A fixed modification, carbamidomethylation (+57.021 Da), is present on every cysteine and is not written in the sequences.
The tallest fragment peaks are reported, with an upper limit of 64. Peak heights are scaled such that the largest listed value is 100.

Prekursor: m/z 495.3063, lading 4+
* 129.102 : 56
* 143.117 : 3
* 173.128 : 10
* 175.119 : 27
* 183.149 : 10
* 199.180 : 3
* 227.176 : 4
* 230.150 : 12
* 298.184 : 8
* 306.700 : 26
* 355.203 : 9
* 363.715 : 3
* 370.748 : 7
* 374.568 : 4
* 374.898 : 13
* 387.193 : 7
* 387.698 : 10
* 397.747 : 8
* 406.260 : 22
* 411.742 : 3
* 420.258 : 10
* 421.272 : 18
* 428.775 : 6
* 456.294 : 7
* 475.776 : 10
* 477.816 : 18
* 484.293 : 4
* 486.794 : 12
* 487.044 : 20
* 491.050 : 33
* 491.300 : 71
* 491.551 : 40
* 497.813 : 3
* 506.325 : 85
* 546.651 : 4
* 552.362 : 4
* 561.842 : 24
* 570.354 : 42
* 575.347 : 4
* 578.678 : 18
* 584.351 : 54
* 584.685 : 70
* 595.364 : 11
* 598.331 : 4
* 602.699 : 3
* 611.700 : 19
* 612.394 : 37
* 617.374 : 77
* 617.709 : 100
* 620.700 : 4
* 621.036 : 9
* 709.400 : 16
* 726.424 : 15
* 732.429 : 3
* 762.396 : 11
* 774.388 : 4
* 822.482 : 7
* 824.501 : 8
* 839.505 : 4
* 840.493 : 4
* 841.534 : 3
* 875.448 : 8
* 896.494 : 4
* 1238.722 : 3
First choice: KVLRDNIQGITKPAIRR [0.99]
PTMs: none; Calculated monoisotopic mass: 1977.1960 Da; Precursor error: +0.1 ppm; Share of listed intensity explained: 69%; Bond coverage: 12 of 16; Protein's organism: Homo sapiens; Residues whose order the peaks leave open: R4-N6, K12-P13, A14-I15
Labelled peaks:
* 129.102 : 56 ?
* 143.117 : 3 ?
* 173.128 : 10 ?
* 175.119 : 27 y1
* 183.149 : 10 ?
* 199.180 : 3 ?
* 227.176 : 4 ?
* 230.150 : 12 internal TK
* 298.184 : 8 b5-NH3++
* 306.700 : 26 ?
* 355.203 : 9 b6-NH3++
* 363.715 : 3 b6++
* 370.748 : 7 y6++
* 374.568 : 4 ?
* 374.898 : 13 ?
* 387.193 : 7 ?
* 387.698 : 10 ?
* 397.747 : 8 ?
* 406.260 : 22 ?
* 411.742 : 3 b7-NH3++
* 420.258 : 10 b7++
* 421.272 : 18 y7++
* 428.775 : 6 ?
* 456.294 : 7 ?
* 475.776 : 10 b8-NH3++
* 477.816 : 18 y8++
* 484.293 : 4 b8++
* 486.794 : 12 ?
* 487.044 : 20 ?
* 491.050 : 33 precursor-NH3++++
* 491.300 : 71 precursor-NH3++++ M+1
* 491.551 : 40 precursor-NH3++++ M+2
* 497.813 : 3 y9-NH3++
* 506.325 : 85 y9++
* 546.651 : 4 y14+++
* 552.362 : 4 ?
* 561.842 : 24 y10-NH3++
* 570.354 : 42 y10++
* 575.347 : 4 ?
* 578.678 : 18 ?
* 584.351 : 54 y15+++
* 584.685 : 70 y15+++ M+1
* 595.364 : 11 b5-NH3
* 598.331 : 4 ?
* 602.699 : 3 ?
* 611.700 : 19 ?
* 612.394 : 37 ?
* 617.374 : 77 y16+++
* 617.709 : 100 y16+++ M+1
* 620.700 : 4 ?
* 621.036 : 9 ?
* 709.400 : 16 b6-NH3
* 726.424 : 15 b6
* 732.429 : 3 b13++
* 762.396 : 11 ?
* 774.388 : 4 ?
* 822.482 : 7 b7-NH3
* 824.501 : 8 b15++
* 839.505 : 4 b7
* 840.493 : 4 ?
* 841.534 : 3 y7
* 875.448 : 8 ?
* 896.494 : 4 ?
* 1238.722 : 3 b11

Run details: The sample was sourced from Homo sapiens. Protein digestion was performed with trypsin. Note that fragmentation was by HCD.